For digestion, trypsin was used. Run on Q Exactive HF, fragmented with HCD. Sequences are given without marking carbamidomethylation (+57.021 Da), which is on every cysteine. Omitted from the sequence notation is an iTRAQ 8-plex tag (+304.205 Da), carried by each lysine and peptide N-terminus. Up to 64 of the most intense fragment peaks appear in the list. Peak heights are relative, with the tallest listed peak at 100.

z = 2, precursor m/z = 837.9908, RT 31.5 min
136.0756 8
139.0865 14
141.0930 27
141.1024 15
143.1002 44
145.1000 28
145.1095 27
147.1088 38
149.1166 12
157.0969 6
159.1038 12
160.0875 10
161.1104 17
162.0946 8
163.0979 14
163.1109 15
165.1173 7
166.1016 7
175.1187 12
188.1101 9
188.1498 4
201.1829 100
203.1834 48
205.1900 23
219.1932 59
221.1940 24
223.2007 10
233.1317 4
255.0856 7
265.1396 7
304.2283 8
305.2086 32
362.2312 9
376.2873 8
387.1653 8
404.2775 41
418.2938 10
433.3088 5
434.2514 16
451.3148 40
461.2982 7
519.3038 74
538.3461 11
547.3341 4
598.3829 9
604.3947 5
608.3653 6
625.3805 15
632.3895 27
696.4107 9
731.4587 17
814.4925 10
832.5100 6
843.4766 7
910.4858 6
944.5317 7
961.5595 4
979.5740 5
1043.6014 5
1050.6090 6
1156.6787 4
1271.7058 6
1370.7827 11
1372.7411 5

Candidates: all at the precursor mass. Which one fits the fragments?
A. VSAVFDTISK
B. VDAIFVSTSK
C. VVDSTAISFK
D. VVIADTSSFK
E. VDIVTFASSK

Result: E, VDIVTFASSK. b and y ions matched in the spectrum: 5 for A, 6 for B, 4 for C, 4 for D and 16 for E.

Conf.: 99%
Explained peaks:
451.3148  y1
538.3461  y2
625.3805  y3
696.4107  y4
843.4766  y5
944.5317  y6
1043.6014  y7
1156.6787  y8
1271.7058  y9
404.2775  b1
519.3038  b2
632.3895  b3
731.4587  b4
832.5100  b5
979.5740  b6
1050.6090  b7
814.4925  b5-H2O
961.5595  b6-H2O
376.2873  a1
604.3947  a3
305.2086  cleaved tag